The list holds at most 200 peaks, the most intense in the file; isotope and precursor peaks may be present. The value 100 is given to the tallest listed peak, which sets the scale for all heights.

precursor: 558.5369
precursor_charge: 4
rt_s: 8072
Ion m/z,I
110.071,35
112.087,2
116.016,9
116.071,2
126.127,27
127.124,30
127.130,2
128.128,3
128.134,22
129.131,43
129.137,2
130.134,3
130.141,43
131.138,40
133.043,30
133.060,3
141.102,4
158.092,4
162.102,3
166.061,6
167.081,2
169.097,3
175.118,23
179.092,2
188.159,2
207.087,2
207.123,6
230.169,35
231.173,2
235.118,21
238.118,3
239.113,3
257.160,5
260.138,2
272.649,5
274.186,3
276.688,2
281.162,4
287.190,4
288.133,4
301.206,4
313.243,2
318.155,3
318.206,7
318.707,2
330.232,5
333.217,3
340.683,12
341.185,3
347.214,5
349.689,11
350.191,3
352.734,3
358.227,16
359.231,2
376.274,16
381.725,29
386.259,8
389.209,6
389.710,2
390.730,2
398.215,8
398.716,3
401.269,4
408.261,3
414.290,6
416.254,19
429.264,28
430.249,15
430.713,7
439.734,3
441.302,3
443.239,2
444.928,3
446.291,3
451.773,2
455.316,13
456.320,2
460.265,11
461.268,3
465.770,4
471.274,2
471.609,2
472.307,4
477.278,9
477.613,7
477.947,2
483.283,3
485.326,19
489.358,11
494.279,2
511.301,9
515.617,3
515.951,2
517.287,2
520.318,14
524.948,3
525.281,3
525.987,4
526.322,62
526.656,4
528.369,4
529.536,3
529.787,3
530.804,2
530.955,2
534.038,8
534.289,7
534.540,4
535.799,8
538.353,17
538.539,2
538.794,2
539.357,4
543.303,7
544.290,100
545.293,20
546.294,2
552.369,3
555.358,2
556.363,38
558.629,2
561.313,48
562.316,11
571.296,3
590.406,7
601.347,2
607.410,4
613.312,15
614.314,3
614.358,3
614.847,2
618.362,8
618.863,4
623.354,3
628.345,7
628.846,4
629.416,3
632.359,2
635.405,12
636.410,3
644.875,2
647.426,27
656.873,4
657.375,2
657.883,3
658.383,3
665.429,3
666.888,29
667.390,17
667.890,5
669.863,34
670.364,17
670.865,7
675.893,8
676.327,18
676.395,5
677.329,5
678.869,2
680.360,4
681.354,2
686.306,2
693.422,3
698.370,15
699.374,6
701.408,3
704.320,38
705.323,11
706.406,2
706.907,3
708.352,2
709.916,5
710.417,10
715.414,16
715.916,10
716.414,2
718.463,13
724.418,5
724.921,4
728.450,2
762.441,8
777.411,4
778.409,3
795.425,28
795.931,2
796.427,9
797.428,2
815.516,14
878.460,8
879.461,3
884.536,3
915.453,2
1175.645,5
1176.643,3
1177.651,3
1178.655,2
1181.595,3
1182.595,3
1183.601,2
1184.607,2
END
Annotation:
ion	m/z
b4	544.290
y4	561.313
reporter	130.141
reporter	129.131
reporter	131.138
b5	704.320
Imm-H	110.071
whole tag	230.169
b9-H3PO4++	669.863
reporter	127.124
Imm-C(cam)	133.043
y9-H3PO4++	666.888
y6	795.425
b3	429.264
reporter	126.127
y1	175.118
reporter	128.134
internal PH	235.118
b4 13C	545.293
a5	676.327
b9-H3PO4++ 13C	670.364
y9-H3PO4++ 13C	667.390
b2	358.227
y10-H3PO4++	715.414
y5	698.370
internal PK[TMT6plex]	455.316
y5-H2O++	340.683
y3	460.265
y5++	349.689
b5 13C	705.323
y4 13C	562.316
y10-H3PO4++ 13C	715.916
y6 13C	796.427
y7-H3PO4	878.460
y8-H3PO4++	618.362
y6++	398.215
prec-H3PO4++++	534.038
b8++	628.345
prec-H3PO4++++ 13C	534.289
y4-H2O	543.303
b9-H3PO4++ 13C2	670.865
internal PH-CO	207.123
y6-H2O++	389.209
y5 13C	699.374
y9-H3PO4++ 13C2	667.890
y4-NH3++	272.649
y2-NH3	257.160
a2	330.232
a5 13C	677.329
a3	401.269
b1	287.190
y4++	281.162
y5-H2O	680.360
internal TW	288.133
prec-H3PO4++++ 13C2	534.540
y8-H3PO4++ 13C	618.863
b8++ 13C	628.846
y6-H2O	777.411
y1-NH3	158.092
y5++ 13C	350.191
y2	274.186
reporter	130.134
y7-H3PO4 13C	879.461
y5-H2O++ 13C	341.185
internal PPK[TMT6plex]	552.369
internal HT	239.113
y7-H3PO4++	439.734
y6-H2O 13C	778.409
reporter	128.128
y3 13C	461.268
y6++ 13C	398.716
reporter	129.137
Imm-R-NH3	112.087
b4 13C2	546.294
internal PK[TMT6plex] 13C	456.320
b5-H2O	686.306
reporter	127.130
internal TW-CO	260.138
y6-H2O++ 13C	389.710
whole tag 13C	231.173
y10-H3PO4++ 13C2	716.414
y3-NH3	443.239
y6 13C2	797.428
b2 13C	359.231
Suggested sequence: [TMT6plex]-GAADC[Carbamidomethyl]PPK[TMT6plex]T[Phospho]PHTWVR (firm, 99%)
Modified residues: a TMT 6/10/11-plex tag on the N-terminus, carbamidomethylation on C5, a TMT 6/10/11-plex tag on K8 and phosphorylation on T9
Calculated monoisotopic mass: 2230.1124 Da
Intensity explained: 61%
Bonds covered: 12 of 14
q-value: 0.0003
Source protein: Tektin (CHLREDRAFT_24358, A8J8F6)
Residues: 228-242
Observed mass: 2230.118 Da

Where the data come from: Organism of origin: Chlamydomonas reinhardtii. Sample conditions: method: TMT 6-plex, Q Exactive Plus. Digestion was done with trypsin. Peptide fragmentation: HCD.